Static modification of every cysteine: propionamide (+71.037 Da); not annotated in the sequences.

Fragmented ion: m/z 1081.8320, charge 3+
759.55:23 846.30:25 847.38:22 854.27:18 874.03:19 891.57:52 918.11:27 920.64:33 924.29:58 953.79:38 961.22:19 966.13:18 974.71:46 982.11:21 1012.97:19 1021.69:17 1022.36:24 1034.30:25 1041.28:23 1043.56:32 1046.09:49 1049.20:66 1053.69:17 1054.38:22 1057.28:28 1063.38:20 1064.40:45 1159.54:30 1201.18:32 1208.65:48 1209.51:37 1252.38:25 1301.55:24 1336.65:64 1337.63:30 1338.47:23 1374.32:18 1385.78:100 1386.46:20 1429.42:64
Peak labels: 759.55 y14++, 1064.40 y19++, 1208.65 y22++, 1301.55 y24++, 1385.78 y26++, 924.29 y26+++, 1429.42 y27++, 1159.54 y22-H3PO4++, 1049.20 p-H3PO4+++
Likeliest peptide: EGSLSPASVSSDT(+79.97)LSDLGISGLQDGLAFHM(+15.99)R, 0.35; or EGSLSPASVSSDTLS(+79.97)DLGISGLQDGLAFHM(+15.99)R, 0.25; or EGSLSPASVSS(+79.97)DTLSDLGISGLQDGLAFHM(+15.99)R, 0.10; or EGSLSPASVSSDTLSDLGIS(+79.97)GLQDGLAFHM(+15.99)R, 0.05
Neutral mass: 3242.474 Da

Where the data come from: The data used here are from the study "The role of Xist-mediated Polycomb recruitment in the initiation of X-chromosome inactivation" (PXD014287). The sample comes from Mus musculus. Experimental condition: strain: male embryonic stem cells, Xist-TetOP; material: differentiating embryonic stem cells; treatment: doxycycline (Xist induction); dose: 1.5 µg/ml; time: day 3 of differentiation; medium: LIF withdrawal differentiation medium (DMEM, 10% FBS); extract: Xist ChIRP pull-down, SDS-PAGE separated. The protein sample was treated with trypsin for digestion. Instrument | LTQ Orbitrap Velos. MS2 resolution: low (0.5 m/z tolerance).